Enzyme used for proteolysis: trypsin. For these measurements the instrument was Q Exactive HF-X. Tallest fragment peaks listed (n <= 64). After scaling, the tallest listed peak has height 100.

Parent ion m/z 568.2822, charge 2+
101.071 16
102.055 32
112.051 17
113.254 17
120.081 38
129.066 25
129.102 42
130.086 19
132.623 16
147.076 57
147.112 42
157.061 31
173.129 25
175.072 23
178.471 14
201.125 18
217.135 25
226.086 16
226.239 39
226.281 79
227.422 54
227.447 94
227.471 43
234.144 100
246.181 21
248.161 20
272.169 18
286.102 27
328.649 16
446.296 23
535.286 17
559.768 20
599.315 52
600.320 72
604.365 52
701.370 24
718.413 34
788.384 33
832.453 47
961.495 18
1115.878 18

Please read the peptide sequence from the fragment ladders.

Neutral precursor mass: 1134.550 Da, from m/z 568.2822 at charge 2+.

y series | from C-terminus | start H2O + H+ (19.018):
y1 147.112: +128.094 = K
y2 234.144: +87.032 = S
y4 446.296: +212.152 = a gap that may be L/I + V (this step gives no order)
y6 604.365: +158.069 = a gap that may be A + S, or G + T (this step gives no order)
y7 718.413: +114.048 = N
y8 832.453: +114.040 = N
y9 961.495: +129.042 = E
From: last y ion; to: whole peptide (MH+); difference: 174.06 = maybe S + S

So far the sequence reads <gap 174.06>ENN<gap 158.069><gap 212.152>SK, with masses in place of the unread parts.

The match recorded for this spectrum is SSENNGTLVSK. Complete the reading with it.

174.06 = SS (calculated 174.064)
158.069 = GT (calculated 158.069)
212.152 = LV (calculated 212.152)
Total: 1134.552 Da calculated, 1134.550 Da from the precursor.

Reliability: very high, 99%
Ions assigned: 102.055 [imm. E] | 129.102 [y1-H2O] | 130.086 [y1-NH3] | 147.076 [a2] | 147.112 [y1] | 157.061 [b2-H2O] | 175.072 [b2] | 234.144 [y2] | 286.102 [b3-H2O] | 446.296 [y4] | 559.768 [p-NH3 2+] | 604.365 [y6] | 718.413 [y7] | 832.453 [y8] | 961.495 [y9]